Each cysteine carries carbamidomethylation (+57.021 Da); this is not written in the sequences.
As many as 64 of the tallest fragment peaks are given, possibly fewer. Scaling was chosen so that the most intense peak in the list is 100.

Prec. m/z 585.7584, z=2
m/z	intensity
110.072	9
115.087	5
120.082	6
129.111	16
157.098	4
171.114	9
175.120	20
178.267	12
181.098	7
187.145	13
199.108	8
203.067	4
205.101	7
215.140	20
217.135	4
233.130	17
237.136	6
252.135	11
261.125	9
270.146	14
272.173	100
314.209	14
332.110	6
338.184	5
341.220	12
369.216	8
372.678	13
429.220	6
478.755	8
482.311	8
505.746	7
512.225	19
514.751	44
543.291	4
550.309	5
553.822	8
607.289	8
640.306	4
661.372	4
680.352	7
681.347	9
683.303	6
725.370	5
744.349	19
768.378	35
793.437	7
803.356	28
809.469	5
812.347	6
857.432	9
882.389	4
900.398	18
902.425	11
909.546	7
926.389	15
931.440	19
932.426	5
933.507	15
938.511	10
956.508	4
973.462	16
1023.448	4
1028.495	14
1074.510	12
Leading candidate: FPNESEEYR [probable, 90%]
Modifications: none | Formula: C51H71N13O19 | Calculated monoisotopic mass: 1169.4989 Da | Matched intensity: 11% | Bonds covered: 6 of 8 | From protein: Hypothetical conserved protein (RHE_PE00067, Q2K062) | Species: Rhizobium etli | Precursor neutral mass: 1169.502 Da
Fragment assignments: 120.082 [Imm-F]; 175.120 [y1]; 217.135 [a2]; 338.184 [y2]; 512.225 [y8²⁺]; 683.303 [y5]; 812.347 [y6]; 926.389 [y7]; 1023.448 [y8]
Another precursor seems to contribute: TLVIHEVM[Oxidation]GR (2+, m/z 585.82): 215.140 [b2]; 314.209 [b3]; 607.289 [y5]; 744.349 [y6]; 857.432 [y7]; 956.508 [y8]

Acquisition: Source species: Rhizobium etli CFN 42. Cleaved with trypsin. The fragmentation method was HCD, and the measurements were made on LTQ.